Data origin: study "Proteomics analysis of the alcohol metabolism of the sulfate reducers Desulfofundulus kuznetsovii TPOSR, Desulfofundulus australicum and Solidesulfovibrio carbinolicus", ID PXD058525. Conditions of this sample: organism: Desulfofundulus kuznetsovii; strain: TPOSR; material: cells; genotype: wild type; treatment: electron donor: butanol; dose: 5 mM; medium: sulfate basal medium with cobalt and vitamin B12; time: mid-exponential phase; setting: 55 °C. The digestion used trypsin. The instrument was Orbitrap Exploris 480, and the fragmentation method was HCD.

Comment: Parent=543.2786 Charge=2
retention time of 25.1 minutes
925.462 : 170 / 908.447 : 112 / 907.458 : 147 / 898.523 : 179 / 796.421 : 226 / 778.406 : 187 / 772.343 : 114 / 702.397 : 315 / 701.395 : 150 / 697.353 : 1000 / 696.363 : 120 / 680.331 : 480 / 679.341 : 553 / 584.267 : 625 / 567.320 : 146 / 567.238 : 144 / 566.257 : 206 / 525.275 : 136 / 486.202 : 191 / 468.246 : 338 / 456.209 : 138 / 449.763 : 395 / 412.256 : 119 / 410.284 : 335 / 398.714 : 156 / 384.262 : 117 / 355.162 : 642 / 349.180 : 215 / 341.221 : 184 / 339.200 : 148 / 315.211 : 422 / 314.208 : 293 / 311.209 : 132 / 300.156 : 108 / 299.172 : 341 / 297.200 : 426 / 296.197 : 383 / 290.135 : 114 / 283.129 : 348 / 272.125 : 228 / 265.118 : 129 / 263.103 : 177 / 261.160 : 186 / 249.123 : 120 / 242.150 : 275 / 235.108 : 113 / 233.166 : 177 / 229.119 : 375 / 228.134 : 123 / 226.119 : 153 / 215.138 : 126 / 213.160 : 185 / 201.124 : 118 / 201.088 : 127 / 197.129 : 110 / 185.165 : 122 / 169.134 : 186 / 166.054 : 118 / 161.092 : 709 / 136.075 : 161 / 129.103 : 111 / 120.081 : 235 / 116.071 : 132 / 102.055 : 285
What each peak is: {"102.055": "imm(E)", "161.092": "y2", "272.125": "y3-H2O", "290.135": "y3", "299.172": "a3", "300.156": "int. VEA", "341.221": "int. QIV", "355.162": "int. PEQ", "456.209": "b4", "468.246": "int. PEQI", "566.257": "b5-H2O", "567.238": "b5-NH3", "584.267": "b5", "679.341": "b6-H2O", "680.331": "b6-NH3", "697.353": "b6", "778.406": "b7-H2O", "796.421": "b7", "907.458": "b8-H2O", "925.462": "b8"}
Peptide call: QTPEQIVEAA
Conf.: 99%
Close rivals: n/a
Modifications: none; Error: +2.4 ppm; Residues the ladder does not order: Q1-E4